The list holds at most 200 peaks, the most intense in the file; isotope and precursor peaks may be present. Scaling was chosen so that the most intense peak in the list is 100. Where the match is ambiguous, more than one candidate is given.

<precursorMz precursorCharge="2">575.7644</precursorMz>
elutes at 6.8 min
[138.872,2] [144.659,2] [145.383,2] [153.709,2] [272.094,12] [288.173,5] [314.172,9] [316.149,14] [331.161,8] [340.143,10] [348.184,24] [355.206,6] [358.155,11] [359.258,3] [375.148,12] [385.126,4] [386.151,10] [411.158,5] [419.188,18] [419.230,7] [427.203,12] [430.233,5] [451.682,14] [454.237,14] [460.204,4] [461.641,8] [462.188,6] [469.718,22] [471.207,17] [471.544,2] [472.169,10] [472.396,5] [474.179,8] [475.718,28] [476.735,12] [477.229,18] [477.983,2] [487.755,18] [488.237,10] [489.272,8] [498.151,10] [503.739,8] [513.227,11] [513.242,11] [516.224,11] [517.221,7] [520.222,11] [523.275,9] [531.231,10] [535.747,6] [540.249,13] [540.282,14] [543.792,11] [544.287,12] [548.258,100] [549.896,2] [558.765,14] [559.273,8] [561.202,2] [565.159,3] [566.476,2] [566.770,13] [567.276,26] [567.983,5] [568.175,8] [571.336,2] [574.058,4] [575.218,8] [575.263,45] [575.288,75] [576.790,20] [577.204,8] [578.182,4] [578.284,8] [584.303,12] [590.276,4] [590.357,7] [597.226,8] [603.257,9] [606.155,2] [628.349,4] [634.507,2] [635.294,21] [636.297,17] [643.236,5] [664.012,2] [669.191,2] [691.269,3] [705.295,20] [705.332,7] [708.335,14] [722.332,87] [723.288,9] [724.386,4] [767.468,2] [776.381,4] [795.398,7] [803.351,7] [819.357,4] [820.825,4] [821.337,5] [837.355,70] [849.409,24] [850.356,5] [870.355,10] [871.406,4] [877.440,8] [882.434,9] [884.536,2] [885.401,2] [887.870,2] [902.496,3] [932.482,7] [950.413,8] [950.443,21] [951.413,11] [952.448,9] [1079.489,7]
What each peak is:
y3 348.18
y4 477.23
y5 548.26
y6 635.29
y7 722.33
y8 837.36
y8++ 419.19
y9 950.44
y9++ 475.72
y10 1079.49
y10++ 540.25
b3 314.17
b5 516.22
b6 603.26
b8 803.35
y3-NH3 331.16
y4-NH3 460.20
y5-NH3 531.23
y7-NH3 705.30
y8-H2O 819.36
a5 488.24
a6 575.26
precursor-H2O++ 566.77
LDS internal 316.15
SSAE internal 375.15
y6 isotope 636.30
Best match: AELDSSAESNK (firm)
Mods: none
Formula: C45H75N13O22
Theoretical neutral mass: 1149.5150 Da
Cleavages seen: 8 of 10
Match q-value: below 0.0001
Protein match: WD repeat-containing protein YMR102C (YMR102C, Q03177)
Position in protein: 210-220
Order taken from the database: S9-K11

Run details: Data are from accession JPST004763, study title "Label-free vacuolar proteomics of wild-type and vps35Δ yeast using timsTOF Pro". Biological source: Saccharomyces cerevisiae. The sample: strain: BY4741; material: isolated vacuoles; genotype: wild type; time: stationary phase. Protein digestion was performed with trypsin. Run on timsTOF Pro.